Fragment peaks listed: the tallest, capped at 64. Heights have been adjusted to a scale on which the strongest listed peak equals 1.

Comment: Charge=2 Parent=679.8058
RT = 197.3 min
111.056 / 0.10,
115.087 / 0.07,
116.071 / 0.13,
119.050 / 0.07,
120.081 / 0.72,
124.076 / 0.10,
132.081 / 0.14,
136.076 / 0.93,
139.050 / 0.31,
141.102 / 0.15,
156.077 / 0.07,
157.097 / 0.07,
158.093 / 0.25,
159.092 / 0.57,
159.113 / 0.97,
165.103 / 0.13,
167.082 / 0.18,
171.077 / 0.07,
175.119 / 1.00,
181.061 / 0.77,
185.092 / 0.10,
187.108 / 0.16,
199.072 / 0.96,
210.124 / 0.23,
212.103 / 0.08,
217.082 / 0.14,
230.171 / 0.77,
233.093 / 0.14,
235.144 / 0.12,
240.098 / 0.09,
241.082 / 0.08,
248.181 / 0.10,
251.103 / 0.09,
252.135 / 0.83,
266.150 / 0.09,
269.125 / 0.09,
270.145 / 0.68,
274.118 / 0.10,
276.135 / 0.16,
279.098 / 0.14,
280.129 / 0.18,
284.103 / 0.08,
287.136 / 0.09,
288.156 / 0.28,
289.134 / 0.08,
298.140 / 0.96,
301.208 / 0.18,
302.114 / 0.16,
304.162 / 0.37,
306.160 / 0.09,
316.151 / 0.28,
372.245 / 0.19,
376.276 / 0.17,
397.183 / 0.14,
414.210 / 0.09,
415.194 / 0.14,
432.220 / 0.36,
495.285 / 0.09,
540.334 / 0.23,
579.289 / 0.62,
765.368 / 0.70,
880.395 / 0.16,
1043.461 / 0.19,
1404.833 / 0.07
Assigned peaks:
* 175.119 = y1 +R
* 304.162 = y2 +E
* 432.220 = y3 +Q
* 579.289 = y4 +F
* 765.368 = y5 +W
* 880.395 = y6 +D
* 1043.461 = y7 +Y
* 217.082 = b2 +(+42.01)-SS
* 316.151 = b3 +V
* 158.093 = y1-NH3
* 287.136 = y2-NH3
* 414.210 = y3-H2O
* 415.194 = y3-NH3
* 199.072 = b2-H2O
* 298.140 = b3-H2O
* 288.156 = a3
* 159.113 = internal SV-CO
* 187.108 = internal SV
* 251.103 = internal YD-CO
* 274.118 = internal DW-CO
* 276.135 = internal FQ
* 279.098 = internal YD
* 302.114 = internal DW
* 120.081 = imm. F
* 136.076 = imm. Y
* 159.092 = imm. W
Peptide call: (+42.01)-SSVYDWFQER
Probability correct: 99%
Molecular formula: C62H83N15O20; Intensity explained: 59%; Bond coverage: 8 of 9; From protein: Cytochrome b6 (petB, Q4G3F8); Taxon: Emiliania huxleyi; Observed mass: 1357.597 Da

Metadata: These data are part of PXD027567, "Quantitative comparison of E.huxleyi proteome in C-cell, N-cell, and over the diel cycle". Source organism: Emiliania huxleyi. The proteins were cleaved with trypsin. Instrument used: Q Exactive HF. Fragmentation used: HCD.